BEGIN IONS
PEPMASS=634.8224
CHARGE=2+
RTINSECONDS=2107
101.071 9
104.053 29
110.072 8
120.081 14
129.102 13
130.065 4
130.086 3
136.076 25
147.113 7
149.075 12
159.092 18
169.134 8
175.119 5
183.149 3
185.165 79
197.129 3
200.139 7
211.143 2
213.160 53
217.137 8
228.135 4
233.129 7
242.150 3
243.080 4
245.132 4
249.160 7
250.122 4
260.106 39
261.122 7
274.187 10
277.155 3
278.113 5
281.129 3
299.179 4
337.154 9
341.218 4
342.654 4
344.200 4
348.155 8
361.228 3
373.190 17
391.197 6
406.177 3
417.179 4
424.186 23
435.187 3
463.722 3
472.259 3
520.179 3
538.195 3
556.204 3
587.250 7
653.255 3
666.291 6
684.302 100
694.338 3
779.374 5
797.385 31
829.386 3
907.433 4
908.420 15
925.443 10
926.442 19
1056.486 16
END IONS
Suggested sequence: VLMQLPYSSCK
Certainty: 99%
PTMs: none | Formula: C56H93N13O16S2 | Theoretical neutral mass: 1267.6305 Da
Identified fragments: y1 (147.113), y2 (250.122), y3 (337.154), y4 (424.186), y5 (587.250), y6 (684.302), y6++ (342.654), y7 (797.385), y8 (925.443), y9 (1056.486), b2 (213.160), b3 (344.200), b4 (472.259), y1-H2O (129.102), y1-NH3 (130.086), y4-H2O (406.177), y6-H2O (666.291), y7-H2O (779.374), y8-H2O (907.433), y8-NH3 (908.420), a2 (185.165), internal LP-CO (183.149), internal LP (211.143), internal LM-CO (217.137), internal PY-CO (233.129), internal QL (242.150), internal LM (245.132), internal MQ (260.106), internal PY (261.122), internal PYS (348.155), internal LMQ (373.190), internal PYSS (435.187), internal PYSSC (538.195), Imm-Q (101.071), Imm-M (104.053), Imm-Y (136.076)

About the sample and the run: Sample from Trichuris suis. SDS-PAGE band excised, reduced, alkylated, in-gel trypsin digestion; nano-LC on Acclaim PepMap C18 (25 cm) with acetonitrile/formic acid gradient; Q Exactive HF Orbitrap, positive mode, top-10 HCD data-dependent acquisition. Proteins were digested with trypsin.